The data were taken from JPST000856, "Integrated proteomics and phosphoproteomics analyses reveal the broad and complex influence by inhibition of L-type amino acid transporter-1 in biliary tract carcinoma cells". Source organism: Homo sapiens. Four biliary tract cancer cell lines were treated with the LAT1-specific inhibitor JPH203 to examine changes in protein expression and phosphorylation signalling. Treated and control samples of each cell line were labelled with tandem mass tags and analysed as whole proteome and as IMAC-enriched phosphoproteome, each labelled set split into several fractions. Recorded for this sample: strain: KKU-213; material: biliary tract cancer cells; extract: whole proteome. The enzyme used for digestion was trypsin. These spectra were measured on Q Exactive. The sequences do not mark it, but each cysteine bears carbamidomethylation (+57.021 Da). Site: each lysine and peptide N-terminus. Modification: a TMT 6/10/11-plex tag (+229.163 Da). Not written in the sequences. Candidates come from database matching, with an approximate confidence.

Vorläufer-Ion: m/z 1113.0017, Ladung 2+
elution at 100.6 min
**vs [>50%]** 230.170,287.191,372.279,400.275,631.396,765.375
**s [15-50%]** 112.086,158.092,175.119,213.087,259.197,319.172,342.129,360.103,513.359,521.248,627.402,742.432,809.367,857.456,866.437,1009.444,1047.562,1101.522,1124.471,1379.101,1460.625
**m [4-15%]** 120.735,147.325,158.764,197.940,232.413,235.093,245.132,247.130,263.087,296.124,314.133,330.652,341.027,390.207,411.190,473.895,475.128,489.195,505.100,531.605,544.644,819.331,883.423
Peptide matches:
  GIINDDEDDEDLMMASGR (99%)
Modifications: only the fixed ones
Chemical formula: C86[13C]4H146N23[15N]O37S2
Precursor error: +2.8 ppm
Explained intensity: 70%
Protein match: WD repeat and HMG-box DNA-binding protein 1 (WDHD1, O75717)
Fragment annotation:
  175.119 y1
  319.172 y3
  390.207 y4
  521.248 y5
  765.375 y7
  1009.444 y9
  1124.471 y10
  287.191 b1
  400.275 b2
  513.359 b3
  627.402 b4
  742.432 b5
  857.456 b6
  1101.522 b8
  1460.625 b11
  158.092 y1-NH3
  259.197 a1
  372.279 a2
  235.093 int(MM-CO)
  245.132 int(LM)
  263.087 int(MM)
  360.103 int(DDE)
  475.128 int(DDED)
  112.086 Imm-R-NH3
  230.170 whole tag